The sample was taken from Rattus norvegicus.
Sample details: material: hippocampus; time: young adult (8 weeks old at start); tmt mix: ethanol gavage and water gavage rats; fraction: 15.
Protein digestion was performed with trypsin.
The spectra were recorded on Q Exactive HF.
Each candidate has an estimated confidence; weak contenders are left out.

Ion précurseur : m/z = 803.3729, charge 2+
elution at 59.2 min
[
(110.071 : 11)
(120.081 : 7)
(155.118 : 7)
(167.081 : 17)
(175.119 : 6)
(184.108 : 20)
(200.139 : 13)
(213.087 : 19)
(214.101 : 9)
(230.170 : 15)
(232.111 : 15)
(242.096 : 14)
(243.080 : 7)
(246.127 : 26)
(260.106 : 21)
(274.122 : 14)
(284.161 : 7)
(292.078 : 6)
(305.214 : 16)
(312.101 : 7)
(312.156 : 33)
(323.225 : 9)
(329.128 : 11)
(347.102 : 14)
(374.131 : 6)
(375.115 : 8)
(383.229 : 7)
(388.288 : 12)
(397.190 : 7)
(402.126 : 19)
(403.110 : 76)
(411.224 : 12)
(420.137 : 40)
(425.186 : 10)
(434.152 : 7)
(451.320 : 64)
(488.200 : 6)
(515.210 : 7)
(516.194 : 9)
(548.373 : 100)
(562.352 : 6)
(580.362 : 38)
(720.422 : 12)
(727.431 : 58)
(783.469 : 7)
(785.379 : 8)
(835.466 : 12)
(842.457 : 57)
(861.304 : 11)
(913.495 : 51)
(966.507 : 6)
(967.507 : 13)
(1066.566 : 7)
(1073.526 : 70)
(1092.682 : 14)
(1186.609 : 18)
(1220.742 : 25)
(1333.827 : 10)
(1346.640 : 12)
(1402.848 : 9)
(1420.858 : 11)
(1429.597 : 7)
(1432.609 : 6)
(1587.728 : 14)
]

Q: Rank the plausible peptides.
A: QMC[Carbamidomethyl]IC[Carbamidomethyl]ADFEK[TMTpro] 99%

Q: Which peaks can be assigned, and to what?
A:
mz,ion
451.320,y1
580.362,y2
727.431,y3
842.457,y4
913.495,y5
1073.526,y6
1186.609,y7
1346.640,y8
260.106,b2
420.137,b3
562.352,y2-H2O
242.096,b2-H2O
243.080,b2-NH3
402.126,b3-H2O
403.110,b3-NH3
515.210,b4-H2O
516.194,b4-NH3
861.304,b7-H2O
232.111,a2
246.127,internal C[Carbamidomethyl]I-CO
274.122,internal C[Carbamidomethyl]I
292.078,internal MC[Carbamidomethyl]
347.102,internal C[Carbamidomethyl]AD
434.152,internal C[Carbamidomethyl]IC[Carbamidomethyl]
120.081,immonium F
305.214,whole tag